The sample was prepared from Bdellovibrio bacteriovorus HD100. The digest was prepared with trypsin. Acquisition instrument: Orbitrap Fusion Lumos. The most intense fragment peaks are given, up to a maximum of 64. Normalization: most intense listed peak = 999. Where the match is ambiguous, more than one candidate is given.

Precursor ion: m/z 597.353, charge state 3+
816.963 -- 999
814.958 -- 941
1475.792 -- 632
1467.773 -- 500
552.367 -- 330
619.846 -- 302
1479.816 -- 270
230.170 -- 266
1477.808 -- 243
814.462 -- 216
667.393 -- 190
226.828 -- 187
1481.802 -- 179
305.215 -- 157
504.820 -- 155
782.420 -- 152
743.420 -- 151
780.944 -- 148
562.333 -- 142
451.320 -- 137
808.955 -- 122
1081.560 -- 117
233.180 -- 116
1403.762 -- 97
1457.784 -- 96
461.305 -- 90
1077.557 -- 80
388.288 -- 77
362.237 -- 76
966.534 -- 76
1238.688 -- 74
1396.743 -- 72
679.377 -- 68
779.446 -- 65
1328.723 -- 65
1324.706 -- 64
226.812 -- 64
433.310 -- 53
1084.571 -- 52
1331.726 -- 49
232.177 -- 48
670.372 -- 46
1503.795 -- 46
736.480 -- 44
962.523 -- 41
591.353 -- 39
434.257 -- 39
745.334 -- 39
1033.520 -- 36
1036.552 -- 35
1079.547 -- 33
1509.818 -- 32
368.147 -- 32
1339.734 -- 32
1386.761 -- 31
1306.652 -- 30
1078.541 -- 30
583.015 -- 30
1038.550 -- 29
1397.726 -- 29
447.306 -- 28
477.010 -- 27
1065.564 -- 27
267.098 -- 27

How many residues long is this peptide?
Number of residues: 8.

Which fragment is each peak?
451.320 is y1+ +K(+304.21), 552.367 is y2+ +T, 667.393 is y3+ +D, 782.420 is y4+ +D, 362.237 is b1+ +(+304.21)-G, 461.305 is b2+ +V, 447.306 is b3++ +K(+304.21), 504.820 is b4++ +D, 562.333 is b5++ +D, 1238.688 is b6+ +D, 619.846 is b6++, 1339.734 is b7+ +T, 670.372 is b7++, 433.310 is a2+, 591.353 is precursor-H2O+++, 305.215 is cleaved tag

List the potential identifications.
(+304.21)-GVK(+304.21)DDDTK(+304.21)
How sure: firm, 99%
Could also be: -

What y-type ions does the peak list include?
y1, y2, y3 and y4.

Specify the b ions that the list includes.
b1, b2, b3, b4, b5, b6 and b7.